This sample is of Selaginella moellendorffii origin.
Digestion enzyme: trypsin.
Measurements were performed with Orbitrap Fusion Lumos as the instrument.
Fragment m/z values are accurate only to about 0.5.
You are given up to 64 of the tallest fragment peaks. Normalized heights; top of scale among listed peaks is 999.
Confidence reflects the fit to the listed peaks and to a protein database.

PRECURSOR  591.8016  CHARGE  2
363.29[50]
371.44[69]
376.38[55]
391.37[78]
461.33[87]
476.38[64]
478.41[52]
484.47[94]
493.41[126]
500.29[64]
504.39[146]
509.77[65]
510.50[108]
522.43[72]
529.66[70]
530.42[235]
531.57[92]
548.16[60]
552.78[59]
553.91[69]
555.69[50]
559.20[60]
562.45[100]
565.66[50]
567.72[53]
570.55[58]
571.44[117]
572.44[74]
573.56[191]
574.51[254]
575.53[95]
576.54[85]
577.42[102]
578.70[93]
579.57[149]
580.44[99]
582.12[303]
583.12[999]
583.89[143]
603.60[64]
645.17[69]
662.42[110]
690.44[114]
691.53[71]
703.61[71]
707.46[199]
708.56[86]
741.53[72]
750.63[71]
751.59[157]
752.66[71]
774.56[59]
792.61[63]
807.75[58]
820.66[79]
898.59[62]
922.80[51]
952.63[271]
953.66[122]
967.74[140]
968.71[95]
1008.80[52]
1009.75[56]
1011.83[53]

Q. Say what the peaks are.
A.
y4+: 493.41
y6+ +LT: 707.46
y7+ +L: 820.66
y8+ +F: 967.74
y8++: 484.47
b3+ +SQF: 363.29
b6+ +LLT: 690.44
y5-NH3+: 577.42
b5-H2O+: 571.44
prec-H2O++: 583.12
y6+ iso1: 708.56
y8+ iso1: 968.71

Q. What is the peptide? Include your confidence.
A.
* SQFLLTGNM(+15.99)R [99%]

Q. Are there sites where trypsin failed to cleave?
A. No site was missed.